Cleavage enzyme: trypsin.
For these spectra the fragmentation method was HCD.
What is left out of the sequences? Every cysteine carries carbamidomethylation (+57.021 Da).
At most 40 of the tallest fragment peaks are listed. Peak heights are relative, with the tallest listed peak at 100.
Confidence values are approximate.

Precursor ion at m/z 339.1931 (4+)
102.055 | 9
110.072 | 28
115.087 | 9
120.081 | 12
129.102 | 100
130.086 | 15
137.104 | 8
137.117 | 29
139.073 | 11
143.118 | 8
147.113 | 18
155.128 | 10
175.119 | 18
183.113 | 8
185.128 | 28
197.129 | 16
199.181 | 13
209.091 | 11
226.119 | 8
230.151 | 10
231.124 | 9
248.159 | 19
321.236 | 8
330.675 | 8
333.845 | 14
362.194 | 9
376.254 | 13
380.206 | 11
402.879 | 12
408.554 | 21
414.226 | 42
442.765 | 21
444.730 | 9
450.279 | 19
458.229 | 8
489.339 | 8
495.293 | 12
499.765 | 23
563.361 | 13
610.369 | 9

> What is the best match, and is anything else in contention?
LNKHEENLKTK
Probability: 0.99

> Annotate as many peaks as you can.
| m/z | ion |
|---|---|
| 147.113 | y1 +K |
| 248.159 | y2 +T |
| 376.254 | y3 +K |
| 489.339 | y4 +L |
| 499.765 | y8^2+ |
| 414.226 | y10^3+ +NK |
| 129.102 | y1-H2O |
| 130.086 | y1-NH3 |
| 230.151 | y2-H2O |
| 102.055 | E immonium |
| 110.072 | H immonium |

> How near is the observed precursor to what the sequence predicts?
Theory gives m/z 339.1926; the error is then +1.5 ppm.